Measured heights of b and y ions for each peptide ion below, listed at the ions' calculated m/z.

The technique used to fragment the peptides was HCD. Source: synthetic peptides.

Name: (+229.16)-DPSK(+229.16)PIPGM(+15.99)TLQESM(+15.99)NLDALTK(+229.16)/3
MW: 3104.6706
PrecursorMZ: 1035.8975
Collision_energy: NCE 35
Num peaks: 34
345.197 100 b1
376.276 51 y1
442.250 2 b2
443.774 26 b4^2
477.323 63 y2
492.300 11 b5^2
502.303 1 y7^2
529.282 6 b3
548.842 75 b6^2
590.407 35 y3
597.368 3 b7^2
625.879 18 b8^2
661.445 79 y4
699.397 16 b9^2
749.921 16 b10^2
776.472 63 y5
806.463 16 b11^2
870.492 17 b12^2
886.540 36 b4
889.556 28 y6
935.013 12 b13^2
978.529 7 b14^2
983.593 9 b5
1003.599 30 y7
1052.047 2 b15^2
1096.677 65 b6
1109.068 2 b16^2
1110.576 2 y18^2
1150.634 8 y8
1237.666 12 y9
1250.751 6 b8
1366.708 8 y10
1397.786 3 b9
1494.767 4 y11

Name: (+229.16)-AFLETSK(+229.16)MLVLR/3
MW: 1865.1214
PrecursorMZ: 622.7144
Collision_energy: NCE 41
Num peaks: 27
175.119 100 y1
288.203 15 y2
301.207 45 b1
387.271 6 y3
448.276 41 b2
494.831 6 y6^2
500.355 5 y4
538.347 7 y7^2
561.360 30 b3
588.870 19 y8^2
618.374 68 b7^2
631.396 11 y5
653.392 10 y9^2
683.894 63 b8^2
690.402 33 b4
709.934 12 y10^2
740.436 54 b9^2
783.468 32 y11^2
789.970 20 b10^2
791.450 9 b5
846.512 26 b11^2
878.482 7 b6
1075.686 5 y7
1176.734 12 y8
1305.776 13 y9
1418.860 5 y10
1479.865 6 b9

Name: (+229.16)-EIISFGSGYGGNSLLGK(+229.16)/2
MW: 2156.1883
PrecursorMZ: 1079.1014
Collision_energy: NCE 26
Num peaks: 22
359.213 33 b1
376.276 27 y1
433.297 60 y2
472.297 67 b2
546.381 33 y3
585.381 100 b3
659.465 13 y4
672.413 47 b4
746.497 13 y5
819.481 33 b5
860.540 13 y6
876.503 20 b6
899.999 13 y16^2
963.535 20 b7
974.583 27 y8
1020.556 13 b8
1137.646 13 y9
1183.620 20 b9
1194.668 13 y10
1338.721 33 y12
1485.790 13 y13
1572.822 20 y14

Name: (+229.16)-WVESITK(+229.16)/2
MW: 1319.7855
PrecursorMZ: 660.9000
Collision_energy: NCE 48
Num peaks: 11
376.276 48 y1
416.250 100 b1
477.323 40 y2
515.318 29 b2
590.407 10 y3
644.361 33 b3
677.440 13 y4
731.393 22 b4
806.482 7 y5
844.477 3 b5
905.551 5 y6

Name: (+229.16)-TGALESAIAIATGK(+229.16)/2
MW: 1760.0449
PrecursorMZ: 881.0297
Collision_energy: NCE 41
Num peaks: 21
331.218 37 b1
376.276 39 y1
388.239 47 b2
433.297 62 y2
459.276 100 b3
534.345 57 y3
572.361 48 b4
605.382 64 y4
701.403 53 b5
718.466 27 y5
788.435 49 b6
789.503 33 y6
859.472 64 b7
902.587 11 y7
972.556 39 b8
1043.593 39 b9
1060.656 8 y9
1156.677 11 b10
1189.699 4 y10
1227.715 4 b11
1302.783 2 y11

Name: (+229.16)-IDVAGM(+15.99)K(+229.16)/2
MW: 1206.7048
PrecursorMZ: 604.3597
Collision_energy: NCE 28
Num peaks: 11
343.254 52 b1
376.276 26 y1
458.281 100 b2
557.350 30 b3
580.333 25 y3
628.387 27 b4
651.370 31 y4
685.408 11 b5
750.438 46 y5
832.444 5 b6
865.465 24 y6

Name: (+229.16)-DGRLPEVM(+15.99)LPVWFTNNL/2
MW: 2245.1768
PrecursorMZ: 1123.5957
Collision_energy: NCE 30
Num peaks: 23
246.145 27 y2
345.197 100 b1
360.188 24 y3
461.235 27 y4
558.320 15 b3
572.305 16 b8^2
608.304 24 y5
628.847 16 b9^2
671.404 31 b4
677.374 18 b10^2
726.908 95 b11^2
794.383 39 y6
819.947 77 b12^2
893.482 85 b13^2
897.499 34 b6
944.005 64 b14^2
990.504 36 y8
996.568 18 b7
1001.027 92 b15^2
1058.048 85 b16^2
1103.588 12 y9
1256.687 45 b9
1452.808 43 b11

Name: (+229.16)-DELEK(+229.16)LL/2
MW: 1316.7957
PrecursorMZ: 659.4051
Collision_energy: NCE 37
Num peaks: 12
245.186 4 y2
345.197 60 b1
474.240 63 b2
487.310 3 y6^2
537.316 98 b5^2
587.324 34 b3
593.858 100 b6^2
602.444 50 y3
716.366 67 b4
731.486 29 y4
844.570 25 y5
973.613 29 y6

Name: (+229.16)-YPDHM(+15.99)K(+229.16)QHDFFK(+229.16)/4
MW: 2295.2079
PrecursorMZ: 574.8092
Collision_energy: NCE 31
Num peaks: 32
335.710 2 y3^2
371.690 16 b4^2
376.276 40 y1
393.234 16 b1
416.227 8 b6^3
445.207 11 b5^2
458.913 18 b7^3
461.753 20 y5^2
469.943 3 y7^3
490.286 3 b2
504.599 19 b8^3
518.955 12 y8^3
523.344 49 y2
525.782 3 y6^2
542.941 61 b9^3
564.641 70 y9^3
591.964 18 b10^3
605.313 100 b3
623.836 8 b6^2
635.334 12 y11^3
640.987 4 b11^3
670.413 76 y3
687.866 15 b7^2
704.411 20 y7^2
742.372 11 b4
756.395 3 b8^2
777.929 6 y8^2
785.440 59 y4
813.909 2 b9^2
922.498 15 y5
960.977 2 b11^2
1050.557 3 y6

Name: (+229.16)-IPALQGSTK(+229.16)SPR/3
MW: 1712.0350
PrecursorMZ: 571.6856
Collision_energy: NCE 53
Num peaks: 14
175.119 36 y1
272.172 26 y2
343.254 100 b1
359.204 13 y3
440.307 14 b2
511.344 40 b3
545.314 2 y8^2
601.856 2 y9^2
624.428 7 b4
685.901 2 y11^2
817.509 2 y5
961.563 3 y7
1089.621 3 y8
1202.705 2 y9

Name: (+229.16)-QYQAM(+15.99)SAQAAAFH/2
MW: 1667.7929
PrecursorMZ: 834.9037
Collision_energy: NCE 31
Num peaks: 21
156.077 100 y1
303.145 46 y2
358.180 1 y7^2
358.229 12 b1
374.182 20 y3
445.219 11 y4
516.257 8 y5
521.292 7 b2
644.315 2 y6
649.351 14 b3
715.352 2 y7
720.388 14 b4
867.423 10 b5
954.455 5 b6
1020.457 1 y10
1025.492 9 b7
1153.551 8 b8
1224.588 6 b9
1295.625 9 b10
1366.662 9 b11
1513.731 5 b12

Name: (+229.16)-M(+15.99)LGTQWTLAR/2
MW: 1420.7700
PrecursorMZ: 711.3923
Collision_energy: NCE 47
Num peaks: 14
175.119 100 y1
246.156 14 y2
359.240 21 y3
377.206 10 b1
460.288 10 y4
490.290 2 b2
547.311 3 b3
646.367 8 y5
648.359 4 b4
774.426 17 y6
776.417 4 b5
875.473 4 y7
932.495 16 y8
1045.579 7 y9

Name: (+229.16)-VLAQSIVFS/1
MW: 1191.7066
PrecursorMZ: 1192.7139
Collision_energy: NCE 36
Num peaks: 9
253.118 1 y2
329.239 69 b1
442.323 71 b2
513.360 65 b3
641.418 74 b4
728.450 100 b5
841.534 31 b6
940.603 17 b7
1087.671 3 b8

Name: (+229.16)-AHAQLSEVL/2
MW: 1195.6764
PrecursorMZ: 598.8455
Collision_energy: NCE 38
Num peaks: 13
132.102 3 y1
231.170 6 y2
301.207 4 b1
319.185 100 b4^2
375.727 26 b5^2
419.243 16 b6^2
438.266 18 b2
483.764 9 b7^2
509.303 24 b3
637.362 20 b4
750.446 5 b5
837.478 3 b6
966.521 3 b7